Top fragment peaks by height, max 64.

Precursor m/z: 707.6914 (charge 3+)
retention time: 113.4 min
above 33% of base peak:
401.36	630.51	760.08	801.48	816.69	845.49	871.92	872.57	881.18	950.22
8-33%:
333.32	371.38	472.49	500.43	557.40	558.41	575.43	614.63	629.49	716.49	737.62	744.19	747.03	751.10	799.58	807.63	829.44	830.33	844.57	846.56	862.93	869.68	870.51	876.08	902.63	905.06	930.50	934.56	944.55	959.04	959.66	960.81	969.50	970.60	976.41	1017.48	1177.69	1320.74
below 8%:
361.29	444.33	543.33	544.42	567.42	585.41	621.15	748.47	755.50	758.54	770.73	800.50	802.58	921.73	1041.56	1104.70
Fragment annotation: b4 at 361.29, y3 at 371.38, y7²⁺ at 401.36, y4 at 500.43, y5 at 557.40, y5 M+1 at 558.41, a6 at 575.43, b6-H2O at 585.41, y11-H2O²⁺ at 630.51, b7 at 716.49, y13-H2O²⁺ at 751.10, y13²⁺ at 760.08, y7 at 801.48, y14-H2O²⁺ at 807.63, y14²⁺ at 816.69, b8 at 844.57, b16²⁺ at 876.08, y15²⁺ at 881.18, y8 at 902.63, y16-H2O²⁺ at 921.73, y16²⁺ at 930.50, y17-H2O²⁺ at 950.22, y17²⁺ at 959.04, y9 at 1017.48, b10 at 1104.70, b12 at 1320.74
Plausible peptides:
1. GFGVELLKPYDTPM[Oxidation]GEPVR (99%)
Mods: oxidation on M14
Chemical formula: C96H149N23O29S
Error: -4.2 ppm
Share of listed intensity explained: 54%
Backbone bonds with an ion: 13 of 18
Protein: Putative solute-binding periplasmic protein of ABC transport (ssuA, Q6MJM3)
Position in protein: 212-230
Order taken from the database: G1-F2, P9-Y10, P13-M14, P17-R19

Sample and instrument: The sample: organism: Bdellovibrio bacteriovorus; material: cells; extract: sucrose gradient top fraction (soluble cytosolic proteins); method: LTQ Orbitrap Velos, CID, 120 min stepped gradient. The digestion used trypsin. Dissociation method: CID. Fragments were measured at unit resolution, so match them within 0.5 m/z.